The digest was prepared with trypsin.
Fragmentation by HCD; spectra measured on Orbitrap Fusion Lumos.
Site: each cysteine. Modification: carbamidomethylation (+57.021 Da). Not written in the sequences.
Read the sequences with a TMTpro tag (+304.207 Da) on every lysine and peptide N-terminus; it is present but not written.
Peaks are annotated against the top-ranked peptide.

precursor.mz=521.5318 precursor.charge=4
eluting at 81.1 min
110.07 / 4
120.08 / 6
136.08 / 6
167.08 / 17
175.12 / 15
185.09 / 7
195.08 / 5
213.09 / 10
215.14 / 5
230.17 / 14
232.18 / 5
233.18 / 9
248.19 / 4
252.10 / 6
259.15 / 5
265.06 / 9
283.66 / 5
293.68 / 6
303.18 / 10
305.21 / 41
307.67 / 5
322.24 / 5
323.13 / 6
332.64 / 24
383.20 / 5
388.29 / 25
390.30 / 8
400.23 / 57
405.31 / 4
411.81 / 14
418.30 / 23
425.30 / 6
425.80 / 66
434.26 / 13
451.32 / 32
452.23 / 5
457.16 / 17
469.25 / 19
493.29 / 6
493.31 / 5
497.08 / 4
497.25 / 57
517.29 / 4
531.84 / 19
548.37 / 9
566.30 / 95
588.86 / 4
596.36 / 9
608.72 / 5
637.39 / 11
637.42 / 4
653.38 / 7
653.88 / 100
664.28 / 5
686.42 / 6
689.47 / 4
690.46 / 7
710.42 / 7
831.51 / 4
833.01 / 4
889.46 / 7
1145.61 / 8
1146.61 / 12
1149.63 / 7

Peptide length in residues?
Its length is 13 residues.

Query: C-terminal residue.
Arginine, i.e. R.

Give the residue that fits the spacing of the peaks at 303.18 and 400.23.
Gap: 97.05 | Match: proline (P) | Residue mass: 97.05

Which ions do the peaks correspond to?
m/z 175.12: y1
m/z 303.18: y3
m/z 400.23: y4
m/z 664.28: y6
m/z 332.64: y6²⁺
m/z 418.30: b1
m/z 425.80: b2²⁺
m/z 531.84: b4²⁺
m/z 596.36: b5²⁺
m/z 653.88: b6²⁺
m/z 710.42: b7²⁺
m/z 383.20: y4-NH3
m/z 469.25: y5-H3PO4
m/z 566.30: y6-H3PO4
m/z 283.66: y6-H3PO4²⁺
m/z 390.30: a1
m/z 185.09: internal PD-CO
m/z 213.09: internal PD
m/z 265.06: internal PS(+79.97)
m/z 457.16: internal PDED
m/z 305.21: tag ion

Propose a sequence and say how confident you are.
IKPDEDLPS(+79.97)PGAR (confidence 99%)

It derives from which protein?
Transcriptional activator GLI3 (GLI3, P10071), residues 437 to 449.

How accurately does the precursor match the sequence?
Expected m/z 521.5325; deviation -1.3 ppm.

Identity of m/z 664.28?
m/z 664.28 represents y6, namely the last 6 residues (PSPGAR), charge 1+.